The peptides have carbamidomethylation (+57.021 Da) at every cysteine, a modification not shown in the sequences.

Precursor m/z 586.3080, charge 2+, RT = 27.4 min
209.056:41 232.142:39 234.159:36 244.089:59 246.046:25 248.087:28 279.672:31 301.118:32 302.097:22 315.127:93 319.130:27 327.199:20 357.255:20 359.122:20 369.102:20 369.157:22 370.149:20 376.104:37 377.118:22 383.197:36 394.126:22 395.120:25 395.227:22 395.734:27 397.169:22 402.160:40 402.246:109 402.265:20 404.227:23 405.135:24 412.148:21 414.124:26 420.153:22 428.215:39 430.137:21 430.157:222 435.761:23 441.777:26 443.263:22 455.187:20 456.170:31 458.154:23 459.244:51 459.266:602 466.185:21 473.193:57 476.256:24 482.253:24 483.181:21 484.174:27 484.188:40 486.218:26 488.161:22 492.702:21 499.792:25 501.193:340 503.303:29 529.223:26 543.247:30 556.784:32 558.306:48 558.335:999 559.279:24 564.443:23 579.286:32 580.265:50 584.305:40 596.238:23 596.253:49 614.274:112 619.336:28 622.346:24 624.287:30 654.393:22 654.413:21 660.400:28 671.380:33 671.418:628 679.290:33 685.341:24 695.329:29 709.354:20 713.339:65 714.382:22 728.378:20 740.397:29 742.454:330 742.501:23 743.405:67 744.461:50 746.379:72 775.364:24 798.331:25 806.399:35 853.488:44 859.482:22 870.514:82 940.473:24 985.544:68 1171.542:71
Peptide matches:
#1 ADDQAIVGGLGR (very strong, 99%)
Formula: C48H82N16O18
Calculated monoisotopic mass: 1170.5993 Da
Explained intensity: 65%
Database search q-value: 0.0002
Organism: Caulobacter vibrioides
Peptide ends: one end was not made by the enzyme
Assignments: 232.142 [y_2+]; 402.246 [y_4+]; 459.266 [y_5+]; 558.335 [y_6+]; 279.672 [y_6++]; 671.418 [y_7+]; 742.454 [y_8+]; 870.514 [y_9+]; 435.761 [y_9++]; 985.544 [y_10+]; 302.097 [b_3+]; 430.157 [b_4+]; 501.193 [b_5+]; 614.274 [b_6+]; 713.339 [b_7+]; 940.473 [b_10+]; 654.393 [y_7-NH3+]; 853.488 [y_9-NH3+]; 412.148 [b_4-H2O+]; 483.181 [b_5-H2O+]; 484.174 [b_5-NH3+]; 695.329 [b_7-H2O+]; 402.160 [a_4+]; 315.127 [internal DQA]; 327.199 [internal IVGG]; 359.122 [internal DDQ]; 428.215 [internal DQAI]

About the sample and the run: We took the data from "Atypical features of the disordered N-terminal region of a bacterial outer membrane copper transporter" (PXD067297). The sample under study is from Caulobacter vibrioides NA1000. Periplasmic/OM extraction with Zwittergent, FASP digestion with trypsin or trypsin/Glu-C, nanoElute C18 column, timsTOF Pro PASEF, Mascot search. Conditions of this sample: strain: NA1000; medium: PYE. Digestion: trypsin. Mass spectrometer: timsTOF Pro.